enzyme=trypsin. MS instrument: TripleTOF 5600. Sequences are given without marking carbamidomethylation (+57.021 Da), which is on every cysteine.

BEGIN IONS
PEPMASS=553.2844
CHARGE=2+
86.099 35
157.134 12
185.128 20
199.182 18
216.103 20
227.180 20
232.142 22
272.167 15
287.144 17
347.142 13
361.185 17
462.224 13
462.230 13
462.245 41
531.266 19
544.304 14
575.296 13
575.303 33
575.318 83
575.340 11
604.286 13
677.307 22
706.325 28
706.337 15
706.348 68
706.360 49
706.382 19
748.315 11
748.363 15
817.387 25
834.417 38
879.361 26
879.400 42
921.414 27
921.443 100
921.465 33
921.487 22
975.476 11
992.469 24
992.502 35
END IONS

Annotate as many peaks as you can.
921.443 y8, 575.318 y5, 706.360 y6, 834.417 y7, 86.099 L/I immonium, 817.387 y7-NH3, 992.469 y9, 232.142 y2, 185.128 b2, 531.266 b5, 361.185 y3, 347.142 internal SQM, 462.230 y4, 157.134 a2

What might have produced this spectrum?
IASQMITEGR
Chance of being right: 0.99
Other candidates: none

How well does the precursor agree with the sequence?
Theory gives m/z 553.2871; the error is then -5.0 ppm.